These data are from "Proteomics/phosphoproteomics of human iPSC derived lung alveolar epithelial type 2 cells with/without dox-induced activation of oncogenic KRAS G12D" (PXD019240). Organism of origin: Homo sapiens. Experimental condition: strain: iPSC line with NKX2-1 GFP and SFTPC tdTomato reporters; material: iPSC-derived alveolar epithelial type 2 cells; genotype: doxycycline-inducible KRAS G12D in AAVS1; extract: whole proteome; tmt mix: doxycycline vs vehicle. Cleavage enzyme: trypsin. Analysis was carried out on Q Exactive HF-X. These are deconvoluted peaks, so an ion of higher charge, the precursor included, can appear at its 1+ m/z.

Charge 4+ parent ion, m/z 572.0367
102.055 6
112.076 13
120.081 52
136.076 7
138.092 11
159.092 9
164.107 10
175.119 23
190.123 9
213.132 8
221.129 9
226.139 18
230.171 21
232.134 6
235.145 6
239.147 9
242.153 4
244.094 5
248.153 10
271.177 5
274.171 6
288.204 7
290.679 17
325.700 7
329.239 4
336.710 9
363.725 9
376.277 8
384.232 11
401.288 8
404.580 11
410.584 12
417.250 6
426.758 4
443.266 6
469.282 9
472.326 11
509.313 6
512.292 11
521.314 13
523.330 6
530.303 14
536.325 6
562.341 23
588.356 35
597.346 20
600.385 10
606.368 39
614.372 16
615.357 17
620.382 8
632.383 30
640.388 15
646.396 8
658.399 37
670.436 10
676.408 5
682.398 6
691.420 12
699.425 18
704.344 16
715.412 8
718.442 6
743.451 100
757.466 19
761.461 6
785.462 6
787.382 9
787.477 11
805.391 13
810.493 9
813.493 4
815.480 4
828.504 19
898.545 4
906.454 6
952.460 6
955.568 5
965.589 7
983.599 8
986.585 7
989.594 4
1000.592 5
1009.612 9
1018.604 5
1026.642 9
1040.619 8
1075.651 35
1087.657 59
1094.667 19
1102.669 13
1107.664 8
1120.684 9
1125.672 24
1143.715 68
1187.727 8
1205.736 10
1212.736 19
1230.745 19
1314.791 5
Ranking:
- (tmt)-STNGDTFLGGEDFDQALLR (prob. 0.90)
PTMs: a TMT 6/10/11-plex tag on the N-terminus
Intensity explained: 14%
Bonds covered: 9 of 18
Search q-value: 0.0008
From protein: Stress-70 protein, mitochondrial (HSPA9, P38646)
Protein positions: 266-284
Order not fixed by the main ion series: S1-D5, L8-F13
Interpreted peaks: 102.055: immonium E, 120.081: immonium F, 175.119: y(1), 230.171: tag ion, 271.177: y(2)-NH3, 288.204: y(2), 401.288: y(3), 472.326: y(4), 600.385: y(5), 704.344: b(5), 715.412: y(6), 787.382: b(6)-H2O, 805.391: b(6), 952.460: b(7)